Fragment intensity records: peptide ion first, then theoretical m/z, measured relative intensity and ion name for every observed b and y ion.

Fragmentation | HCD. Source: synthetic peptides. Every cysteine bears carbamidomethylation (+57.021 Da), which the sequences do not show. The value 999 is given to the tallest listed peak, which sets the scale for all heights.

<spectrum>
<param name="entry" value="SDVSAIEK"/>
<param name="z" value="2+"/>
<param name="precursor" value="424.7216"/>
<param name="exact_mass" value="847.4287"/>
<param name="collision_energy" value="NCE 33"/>
<productMz>147.11 203.07 276.16 302.13 389.24 460.28 547.31 646.38 761.40</productMz>
<height>330 500 509 60 260 270 999 559 120</height>
<annotation>"y1" "b2" "y2" "b3" "y3" "y4" "y5" "y6" "y7"</annotation>
</spectrum>

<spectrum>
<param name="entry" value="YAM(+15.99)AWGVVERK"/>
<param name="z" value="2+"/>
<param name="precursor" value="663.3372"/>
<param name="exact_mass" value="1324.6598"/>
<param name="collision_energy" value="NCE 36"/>
<productMz>147.11 235.11 303.21 382.14 432.26 472.77 531.32 630.39 687.41 873.49 944.53 1091.57</productMz>
<height>170 230 150 400 70 50 190 80 999 959 799 60</height>
<annotation>"y1" "b2" "y2" "b3" "y3" "y8^2" "y4" "y5" "y6" "y7" "y8" "y9"</annotation>
</spectrum>

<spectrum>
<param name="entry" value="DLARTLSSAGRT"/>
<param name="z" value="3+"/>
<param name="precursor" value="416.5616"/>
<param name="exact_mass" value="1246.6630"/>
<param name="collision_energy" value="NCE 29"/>
<productMz>202.62 229.12 246.13 279.16 333.19 404.23 456.26 474.76 491.26 510.28 557.30 566.83 578.29 670.39 691.37 757.42 792.42</productMz>
<height>10 110 20 20 170 190 30 70 230 999 100 20 200 50 10 20 10</height>
<annotation>"y4^2" "b2" "y5^2" "b5^2" "y3" "y4" "b4" "y9^2" "y5" "y10^2" "b5" "y11^2" "y6" "b6" "y7" "b7" "y8"</annotation>
</spectrum>

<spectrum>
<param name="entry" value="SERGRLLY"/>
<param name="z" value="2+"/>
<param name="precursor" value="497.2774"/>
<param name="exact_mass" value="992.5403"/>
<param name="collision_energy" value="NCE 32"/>
<productMz>182.08 217.08 293.66 295.17 350.20 373.18 389.24 406.74 453.76 564.35 621.37</productMz>
<height>999 140 250 110 120 60 470 260 40 20 280</height>
<annotation>"y1" "b2" "b5^2" "y2" "b6^2" "b3" "y6^2" "b7^2" "y7^2" "y4" "y5"</annotation>
</spectrum>

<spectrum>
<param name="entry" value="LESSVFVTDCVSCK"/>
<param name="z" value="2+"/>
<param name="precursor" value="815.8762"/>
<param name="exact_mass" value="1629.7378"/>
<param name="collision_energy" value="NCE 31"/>
<productMz>147.11 243.13 307.14 330.17 394.18 417.20 493.24 516.27 653.27 663.33 768.30 869.35 968.42 1115.49 1214.55 1301.59 1388.62</productMz>
<height>60 519 110 140 300 70 90 90 250 20 180 679 539 999 130 120 230</height>
<annotation>"y1" "b2" "y2" "b3" "y3" "b4" "y4" "b5" "y5" "b6" "y6" "y7" "y8" "y9" "y10" "y11" "y12"</annotation>
</spectrum>

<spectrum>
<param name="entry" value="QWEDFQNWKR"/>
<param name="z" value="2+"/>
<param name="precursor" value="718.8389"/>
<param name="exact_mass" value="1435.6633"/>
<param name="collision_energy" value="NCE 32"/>
<productMz>175.12 303.21 315.15 366.20 439.74 444.19 489.29 497.25 559.21 561.77 603.34 631.78 654.81 706.28 731.39 878.46 993.49 1122.53 1308.61</productMz>
<height>679 280 120 30 290 80 260 150 10 130 539 10 130 10 549 739 709 999 80</height>
<annotation>"y1" "y2" "b2" "y5^2" "y6^2" "b3" "y3" "y7^2" "b4" "y8^2" "y4" "b9^2" "y9^2" "b5" "y5" "y6" "y7" "y8" "y9"</annotation>
</spectrum>

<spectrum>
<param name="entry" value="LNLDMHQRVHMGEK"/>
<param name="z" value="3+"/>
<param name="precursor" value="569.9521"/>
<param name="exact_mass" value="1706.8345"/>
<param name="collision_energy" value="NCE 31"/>
<productMz>147.11 228.13 333.18 341.22 464.22 492.76 561.29 601.28 626.81 684.32 700.34 740.86 781.37 797.88 856.45 984.50 1121.56</productMz>
<height>224 469 143 20 163 82 367 82 489 612 41 999 82 877 41 41 20</height>
<annotation>"y1" "b2" "y3" "b3" "y4" "y8^2" "y9^2" "y5" "y10^2" "y11^2" "y6" "y12^2" "b13^2" "y13^2" "y7" "y8" "y9"</annotation>
</spectrum>

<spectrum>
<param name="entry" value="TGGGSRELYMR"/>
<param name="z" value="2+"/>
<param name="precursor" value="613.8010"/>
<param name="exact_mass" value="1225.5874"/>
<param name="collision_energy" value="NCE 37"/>
<productMz>159.08 175.12 216.10 273.12 306.16 323.15 379.69 434.23 469.22 506.26 516.25 526.75 534.77 563.28 582.31 645.30 711.35 758.38 921.44 1052.48 1068.53</productMz>
<height>240 999 90 60 140 50 30 30 260 30 100 80 50 300 310 110 330 230 340 310 40</height>
<annotation>"b2" "y1" "b3" "b4" "y2" "b7^2" "b8^2" "y6^2" "y3" "y8^2" "b6" "b10^2" "y9^2" "y10^2" "y4" "b7" "y5" "b8" "b9" "b10" "y9"</annotation>
</spectrum>

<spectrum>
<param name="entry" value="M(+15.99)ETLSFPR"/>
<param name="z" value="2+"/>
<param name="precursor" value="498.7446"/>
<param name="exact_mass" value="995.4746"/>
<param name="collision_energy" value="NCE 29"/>
<productMz>175.12 272.17 277.09 378.13 419.24 506.27 619.36 720.40 849.45</productMz>
<height>80 300 460 140 220 799 649 999 240</height>
<annotation>"y1" "y2" "b2" "b3" "y3" "y4" "y5" "y6" "y7"</annotation>
</spectrum>